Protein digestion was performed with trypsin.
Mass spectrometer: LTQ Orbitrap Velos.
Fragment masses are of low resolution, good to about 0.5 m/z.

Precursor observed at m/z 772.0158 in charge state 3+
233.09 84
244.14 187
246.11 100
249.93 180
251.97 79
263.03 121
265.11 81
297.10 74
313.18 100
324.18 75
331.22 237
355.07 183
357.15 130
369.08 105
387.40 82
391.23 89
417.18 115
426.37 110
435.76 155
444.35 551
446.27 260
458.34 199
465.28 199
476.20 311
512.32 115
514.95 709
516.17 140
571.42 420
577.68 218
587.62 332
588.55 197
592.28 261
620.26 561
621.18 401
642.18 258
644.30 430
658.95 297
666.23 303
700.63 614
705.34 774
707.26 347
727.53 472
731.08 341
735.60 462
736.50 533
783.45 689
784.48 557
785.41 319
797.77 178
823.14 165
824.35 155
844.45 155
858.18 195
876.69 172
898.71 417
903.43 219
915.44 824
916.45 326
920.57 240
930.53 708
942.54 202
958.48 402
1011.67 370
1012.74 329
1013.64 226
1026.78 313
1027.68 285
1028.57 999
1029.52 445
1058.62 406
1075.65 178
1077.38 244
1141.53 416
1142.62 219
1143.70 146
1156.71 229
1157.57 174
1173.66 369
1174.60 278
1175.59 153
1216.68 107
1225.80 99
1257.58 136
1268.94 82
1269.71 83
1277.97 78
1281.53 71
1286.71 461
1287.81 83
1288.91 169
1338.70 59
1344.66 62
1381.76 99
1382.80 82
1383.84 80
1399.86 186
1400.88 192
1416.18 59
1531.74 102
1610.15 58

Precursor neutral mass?
2313.026 Da; that is (m/z − 1.00728) times 3.

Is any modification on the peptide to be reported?
Yes - oxidation on M1 and propionamide on C15.

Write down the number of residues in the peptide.
Residues: 19.

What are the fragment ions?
{"y2+": 244.14, "y3+": 331.22, "y4+": 446.27, "y5+": 620.26, "y6+": 783.45, "y7+": 930.53, "y8+": 1058.62, "y9+": 1173.66, "y9++": 587.62, "y10+": 1286.71, "y11+": 1399.86, "y11++": 700.63, "y17++": 1026.78, "b2+": 263.03, "b4+": 476.20, "b6+": 705.34, "b8+": 915.44, "b9+": 1028.57, "b9++": 514.95, "b10+": 1141.53, "b10++": 571.42, "b13+": 1531.74, "y11-H2O+": 1381.76, "b4-H2O+ or b8++": 458.34, "b8+ isotope": 916.45, "b9+ isotope": 1029.52, "b10+ isotope": 1142.62, "y9+ isotope": 1174.60, "y10+ isotope": 1287.81, "y11-H2O+ isotope": 1382.80, "y11+ isotope": 1400.88}

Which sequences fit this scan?
M[Oxidation]DNVDNPIIIDQFYC[Propionamide]DSPK, 90%

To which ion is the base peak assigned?
That peak, m/z 1028.57, is b9+: the first 9 residues (MDNVDNPII), charge 1+.

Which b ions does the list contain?
b2, b4, b6, b8, b9, b10 and b13.

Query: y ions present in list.
y2, y3, y4, y5, y6, y7, y8, y9, y10, y11 and y17.